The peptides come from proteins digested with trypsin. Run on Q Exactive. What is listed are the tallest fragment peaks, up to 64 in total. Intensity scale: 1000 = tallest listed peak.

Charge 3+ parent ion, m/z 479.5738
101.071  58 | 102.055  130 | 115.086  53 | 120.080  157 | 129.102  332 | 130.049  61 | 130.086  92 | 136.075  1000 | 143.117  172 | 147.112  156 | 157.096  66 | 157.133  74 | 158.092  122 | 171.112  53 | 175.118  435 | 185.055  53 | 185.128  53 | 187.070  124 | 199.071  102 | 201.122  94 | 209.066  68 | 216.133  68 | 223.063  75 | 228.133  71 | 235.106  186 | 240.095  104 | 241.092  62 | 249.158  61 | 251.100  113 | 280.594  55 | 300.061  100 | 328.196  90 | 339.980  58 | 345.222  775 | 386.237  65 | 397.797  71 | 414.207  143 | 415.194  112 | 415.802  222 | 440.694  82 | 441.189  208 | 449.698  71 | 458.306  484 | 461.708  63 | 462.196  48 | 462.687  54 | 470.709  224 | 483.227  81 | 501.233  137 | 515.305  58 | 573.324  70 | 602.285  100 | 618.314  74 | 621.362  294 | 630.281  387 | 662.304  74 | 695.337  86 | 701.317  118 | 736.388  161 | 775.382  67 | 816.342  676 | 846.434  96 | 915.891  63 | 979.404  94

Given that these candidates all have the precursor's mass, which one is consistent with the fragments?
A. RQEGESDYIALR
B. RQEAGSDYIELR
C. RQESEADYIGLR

Best fit: C
Totals of matched b and y ions: 2 for A, 2 for B and 11 for C.

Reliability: near certain
Peak assignments: 101.071 [Q immonium] | 102.055 [E immonium] | 136.075 [Y immonium] | 143.117 [int IG-CO] | 158.092 [y(1)-NH3] | 171.112 [int IG] | 175.118 [y(1)] | 187.070 [int AD] | 328.196 [y(3)-NH3] | 345.222 [y(3)] | 414.207 [b(3)] | 458.306 [y(4)] | 483.227 [b(4)-H2O] | 501.233 [b(4)] | 602.285 [a(5)] | 621.362 [y(5)] | 630.281 [b(5)] | 701.317 [b(6)] | 736.388 [y(6)] | 816.342 [b(7)] | 979.404 [b(8)]